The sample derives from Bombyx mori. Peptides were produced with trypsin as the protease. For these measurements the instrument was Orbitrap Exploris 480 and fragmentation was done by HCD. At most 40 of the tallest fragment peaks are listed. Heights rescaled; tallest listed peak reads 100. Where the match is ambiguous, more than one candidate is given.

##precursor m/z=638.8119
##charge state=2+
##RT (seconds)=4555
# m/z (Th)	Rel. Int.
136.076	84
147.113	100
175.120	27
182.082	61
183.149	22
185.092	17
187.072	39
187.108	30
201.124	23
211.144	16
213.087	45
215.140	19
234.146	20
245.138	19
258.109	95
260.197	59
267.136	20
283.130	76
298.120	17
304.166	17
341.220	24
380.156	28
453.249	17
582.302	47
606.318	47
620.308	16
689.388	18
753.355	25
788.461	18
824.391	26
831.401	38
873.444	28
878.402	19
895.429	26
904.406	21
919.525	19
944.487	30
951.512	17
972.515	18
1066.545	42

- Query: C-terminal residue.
  Tyrosine (Y)

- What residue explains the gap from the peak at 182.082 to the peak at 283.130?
  The match is threonine (T): gap 101.048, residue mass 101.048.

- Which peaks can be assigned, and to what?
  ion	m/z
y1	182.082
y2	283.130
b4	453.249
b7	753.355
b8	824.391
b9	895.429
b9-NH3	878.402
internal ADA	258.109
Y immonium	136.076

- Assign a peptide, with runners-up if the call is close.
  NPLQNADAAVTY
P(correct): 0.99
Alternatives: none close

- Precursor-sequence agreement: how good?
  Against the calculated m/z of 638.8120, the error is -0.2 ppm.

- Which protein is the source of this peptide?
  Chitinase-like protein EN03 (EN03, Q9GV28), residues 267 to 278; the same sequence is also encoded elsewhere (other genes: 2).